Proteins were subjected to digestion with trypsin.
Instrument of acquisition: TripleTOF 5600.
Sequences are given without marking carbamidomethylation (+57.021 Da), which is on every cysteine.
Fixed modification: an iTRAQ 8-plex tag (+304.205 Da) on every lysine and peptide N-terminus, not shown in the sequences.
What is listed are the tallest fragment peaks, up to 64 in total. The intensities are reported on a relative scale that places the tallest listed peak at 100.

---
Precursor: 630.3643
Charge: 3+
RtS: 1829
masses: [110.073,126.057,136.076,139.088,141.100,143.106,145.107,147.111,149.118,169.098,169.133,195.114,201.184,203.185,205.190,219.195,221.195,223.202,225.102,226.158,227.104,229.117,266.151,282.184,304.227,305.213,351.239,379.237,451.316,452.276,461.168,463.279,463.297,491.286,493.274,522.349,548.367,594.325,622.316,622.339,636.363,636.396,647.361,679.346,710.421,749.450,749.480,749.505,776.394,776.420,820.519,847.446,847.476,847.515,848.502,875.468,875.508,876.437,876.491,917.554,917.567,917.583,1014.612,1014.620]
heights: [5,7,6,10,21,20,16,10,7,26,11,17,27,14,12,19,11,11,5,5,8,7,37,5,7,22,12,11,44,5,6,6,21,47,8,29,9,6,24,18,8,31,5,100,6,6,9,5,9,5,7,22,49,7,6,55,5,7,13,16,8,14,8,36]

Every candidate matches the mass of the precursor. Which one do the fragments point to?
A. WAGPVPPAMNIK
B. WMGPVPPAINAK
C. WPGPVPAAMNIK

Candidate B: WMGPVPPAINAK.

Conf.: 0.99
Interpreted peaks:
169.098,int PA
195.114,int PP
226.158,y1++
266.151,int PPA
305.213,tag ion
451.316,y1+
463.297,a1+
491.286,b1+
493.274,int PPAIN
522.349,y2+
594.325,a2+
622.339,b2+
636.396,y3+
679.346,b3+
749.480,y4+
776.394,b4+
820.519,y5+
847.476,a5+
875.468,b5+
917.567,y6+
1014.620,y7+